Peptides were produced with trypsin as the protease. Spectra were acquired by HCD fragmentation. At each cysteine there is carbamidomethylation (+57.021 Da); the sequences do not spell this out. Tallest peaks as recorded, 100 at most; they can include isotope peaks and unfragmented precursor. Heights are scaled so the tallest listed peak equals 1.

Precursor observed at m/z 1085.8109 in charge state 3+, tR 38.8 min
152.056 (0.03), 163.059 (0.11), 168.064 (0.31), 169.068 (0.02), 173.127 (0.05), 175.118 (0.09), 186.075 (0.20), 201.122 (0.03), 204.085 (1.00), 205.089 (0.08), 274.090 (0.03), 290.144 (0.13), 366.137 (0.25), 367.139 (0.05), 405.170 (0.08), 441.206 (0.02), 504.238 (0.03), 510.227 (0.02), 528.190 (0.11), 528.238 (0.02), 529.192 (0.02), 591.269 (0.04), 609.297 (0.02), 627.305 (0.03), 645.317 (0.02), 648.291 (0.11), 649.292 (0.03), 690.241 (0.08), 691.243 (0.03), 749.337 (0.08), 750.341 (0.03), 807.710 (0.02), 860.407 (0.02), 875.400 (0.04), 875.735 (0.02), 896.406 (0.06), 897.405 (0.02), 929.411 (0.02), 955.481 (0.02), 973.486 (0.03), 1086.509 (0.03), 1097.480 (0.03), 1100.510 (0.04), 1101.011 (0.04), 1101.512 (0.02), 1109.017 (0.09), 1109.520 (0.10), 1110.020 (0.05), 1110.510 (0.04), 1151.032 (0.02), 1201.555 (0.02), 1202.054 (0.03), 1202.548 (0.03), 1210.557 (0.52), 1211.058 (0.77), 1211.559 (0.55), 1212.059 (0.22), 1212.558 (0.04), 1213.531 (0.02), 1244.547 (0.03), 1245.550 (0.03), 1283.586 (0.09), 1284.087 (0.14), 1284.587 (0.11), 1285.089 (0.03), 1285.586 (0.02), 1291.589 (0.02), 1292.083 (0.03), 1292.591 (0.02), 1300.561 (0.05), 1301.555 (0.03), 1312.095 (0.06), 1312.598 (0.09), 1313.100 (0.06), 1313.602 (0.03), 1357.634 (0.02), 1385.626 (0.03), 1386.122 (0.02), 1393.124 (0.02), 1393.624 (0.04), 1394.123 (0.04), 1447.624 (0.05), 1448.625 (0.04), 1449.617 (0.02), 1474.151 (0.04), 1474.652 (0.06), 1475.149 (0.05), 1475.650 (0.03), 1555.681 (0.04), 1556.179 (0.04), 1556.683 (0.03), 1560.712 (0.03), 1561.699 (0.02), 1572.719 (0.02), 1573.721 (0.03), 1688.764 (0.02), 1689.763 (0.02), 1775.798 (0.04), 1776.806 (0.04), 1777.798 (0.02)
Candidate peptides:
1. SLGSGGSVSQLFSNFTGSVDDR with an N-glycan of about 1038 Da, composition not settled 90%
Peaks accounted for: 168.064: ox HexNAc-2H2O; 169.068: ox HexNAc-2H2O+i; 173.127: a2; 175.118: y1; 186.075: ox HexNAc-H2O; 201.122: b2; 204.085: ox HexNAc; 205.089: ox HexNAc+i; 290.144: y2; 366.137: ox HexHexNAc; 367.139: ox HexHexNAc+i; 405.170: y3; 441.206: b6-H2O; 504.238: y4; 528.190: ox Hex2HexNAc; 528.238: b7-H2O; 529.192: ox Hex2HexNAc+i; 591.269: y5; 627.305: b8-H2O; 645.317: b8; 648.291: y6; 649.292: y6+i; 749.337: y7; 750.341: y7+i; 860.407: b10; 896.406: y8; 897.405: y8+i; 955.481: b11-H2O; 973.486: b11; 1097.480: y10; 1109.017: Y0(2+); 1109.520: Y0(2+)+i; 1110.020: Y0(2+)+2i; 1210.557: Y1(2+); 1211.058: Y1(2+)+i; 1211.559: Y1(2+)+2i; 1212.059: Y1(2+)+3i; 1244.547: y11; 1245.550: y11+i; 1283.586: Y1+Fuc(2+); 1284.087: Y1+Fuc(2+)+i; 1284.587: Y1+Fuc(2+)+2i; 1285.089: Y1+Fuc(2+)+3i; 1312.095: Y2(2+); 1312.598: Y2(2+)+i; 1313.100: Y2(2+)+2i; 1313.602: Y2(2+)+3i; 1357.634: y12; 1393.124: Y3(2+); 1393.624: Y3(2+)+i; 1394.123: Y3(2+)+2i; 1474.151: Y4(2+); 1474.652: Y4(2+)+i; 1475.149: Y4(2+)+2i; 1475.650: Y4(2+)+3i; 1555.681: y14-NH3; 1556.683: y14-NH3+i; 1572.719: y14; 1573.721: y14+i